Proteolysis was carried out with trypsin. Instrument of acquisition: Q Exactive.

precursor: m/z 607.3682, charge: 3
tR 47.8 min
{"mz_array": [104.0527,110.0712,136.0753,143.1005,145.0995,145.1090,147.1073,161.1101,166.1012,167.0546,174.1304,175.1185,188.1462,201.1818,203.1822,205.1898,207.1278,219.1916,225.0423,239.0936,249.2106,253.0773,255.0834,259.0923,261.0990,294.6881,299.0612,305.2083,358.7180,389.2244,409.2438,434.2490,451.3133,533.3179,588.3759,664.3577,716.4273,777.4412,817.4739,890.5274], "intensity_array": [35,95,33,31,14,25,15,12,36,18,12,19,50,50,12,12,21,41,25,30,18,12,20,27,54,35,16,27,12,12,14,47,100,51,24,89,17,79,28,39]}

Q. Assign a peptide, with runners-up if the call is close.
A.
* [+304.2054]-EVMILITGAHK[+304.2054], secure, 99%

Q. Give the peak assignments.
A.
m/z 451.3133: y1
m/z 110.0712: imm H
m/z 664.3577: b3
m/z 777.4412: b4
m/z 533.3179: b2
m/z 434.2490: b1
m/z 890.5274: b5
m/z 104.0527: imm M
m/z 294.6881: y2^2
m/z 817.4739: y5
m/z 305.2083: intact tag
m/z 588.3759: y2
m/z 716.4273: y4
m/z 409.2438: y5^2
m/z 358.7180: y4^2

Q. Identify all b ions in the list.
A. b1, b2, b3, b4 and b5.

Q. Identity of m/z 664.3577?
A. For m/z 664.3577, the assignment is b3: the first 3 residues (EVM), charge 1+.

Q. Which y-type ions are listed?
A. y1, y2, y4 and y5.